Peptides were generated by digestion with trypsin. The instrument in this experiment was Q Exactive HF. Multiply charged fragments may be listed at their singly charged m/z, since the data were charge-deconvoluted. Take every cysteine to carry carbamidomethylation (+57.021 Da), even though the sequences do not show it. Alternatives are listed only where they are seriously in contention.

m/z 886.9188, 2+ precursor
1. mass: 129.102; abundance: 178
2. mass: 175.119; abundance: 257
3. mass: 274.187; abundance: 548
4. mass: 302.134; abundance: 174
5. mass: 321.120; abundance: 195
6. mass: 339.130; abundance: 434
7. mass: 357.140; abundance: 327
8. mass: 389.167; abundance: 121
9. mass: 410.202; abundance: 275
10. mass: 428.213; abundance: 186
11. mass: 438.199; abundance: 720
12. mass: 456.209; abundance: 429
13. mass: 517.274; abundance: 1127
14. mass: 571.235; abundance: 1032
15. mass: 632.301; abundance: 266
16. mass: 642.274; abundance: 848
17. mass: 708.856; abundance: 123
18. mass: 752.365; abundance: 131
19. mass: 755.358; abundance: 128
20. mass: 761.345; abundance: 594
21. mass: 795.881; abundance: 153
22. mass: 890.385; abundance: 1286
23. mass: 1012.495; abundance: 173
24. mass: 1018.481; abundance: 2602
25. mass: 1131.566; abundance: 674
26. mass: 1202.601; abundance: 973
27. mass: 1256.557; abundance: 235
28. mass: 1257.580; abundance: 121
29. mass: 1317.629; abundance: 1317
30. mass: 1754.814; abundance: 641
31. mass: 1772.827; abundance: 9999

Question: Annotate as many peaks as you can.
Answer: 175.119 y1, 274.187 y2, 517.274 y5, 632.301 y6, 761.345 y7, 890.385 y8, 1018.481 y9, 1131.566 y10, 1202.601 y11, 1317.629 y12, 708.856 y13^2, 752.365 y14^2, 795.881 y15^2, 357.140 b4, 456.209 b5, 571.235 b6, 642.274 b7, 755.358 b8, 1012.495 b10, 1256.557 b12, 339.130 b4-H2O, 438.199 b5-H2O, 428.213 a5, 1772.827 precursor, 302.134 internal SVD, 389.167 internal SSVD

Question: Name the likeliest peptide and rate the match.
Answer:
1) [Gln->pyro-Glu]-QASSVDAIKEEDGGEVR | 99%